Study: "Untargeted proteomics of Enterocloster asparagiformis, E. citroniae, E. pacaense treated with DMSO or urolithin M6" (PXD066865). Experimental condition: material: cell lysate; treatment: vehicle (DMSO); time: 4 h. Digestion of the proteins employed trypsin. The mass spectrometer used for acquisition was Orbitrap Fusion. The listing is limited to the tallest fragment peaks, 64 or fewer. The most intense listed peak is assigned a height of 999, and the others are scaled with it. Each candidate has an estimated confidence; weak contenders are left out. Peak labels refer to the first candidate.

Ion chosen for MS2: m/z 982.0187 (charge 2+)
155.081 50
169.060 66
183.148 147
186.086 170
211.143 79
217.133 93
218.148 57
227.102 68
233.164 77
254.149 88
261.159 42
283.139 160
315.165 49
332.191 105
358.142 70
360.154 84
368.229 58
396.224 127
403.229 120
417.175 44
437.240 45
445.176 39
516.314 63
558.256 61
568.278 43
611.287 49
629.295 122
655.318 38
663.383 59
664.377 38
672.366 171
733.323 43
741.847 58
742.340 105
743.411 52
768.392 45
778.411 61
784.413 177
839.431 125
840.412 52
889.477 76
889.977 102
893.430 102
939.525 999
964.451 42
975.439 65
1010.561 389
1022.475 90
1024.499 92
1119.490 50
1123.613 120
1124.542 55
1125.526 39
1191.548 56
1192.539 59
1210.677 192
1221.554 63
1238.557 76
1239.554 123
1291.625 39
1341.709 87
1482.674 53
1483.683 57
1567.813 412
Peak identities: [(672.366, "y6"), (939.525, "y9"), (1010.561, "y10"), (1210.677, "y12"), (1341.709, "y13"), (1567.813, "y15"), (784.413, "y15^2+"), (889.477, "y17^2+"), (186.086, "b2"), (283.139, "b3"), (396.224, "b4"), (169.060, "b2-NH3"), (368.229, "a4"), (183.148, "internal PL-CO"), (211.143, "internal PL"), (227.102, "internal PE"), (358.142, "internal PEM"), (437.240, "internal PLPE"), (445.176, "internal PEMS"), (558.256, "internal PEMSL"), (568.278, "internal PLPEM"), (629.295, "internal PEMSLA"), (889.977, "y17^2+ M+1")]
Candidate peptides:
- GQPLPEMSLAPVAPALSER	high
Modifications: none
Formula: C86H143N23O27S
Mass error: -0.8 ppm
Intensity explained: 58%
Bond coverage: 8 of 18
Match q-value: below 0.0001
From protein: Phosphoglycerate kinase (pgk, C0CYP0)
Residues: 67-85
Species: [Clostridium] asparagiforme
Order taken from the database: G1-Q2, P5-E6, S8-L9, P11-A13, P14-R19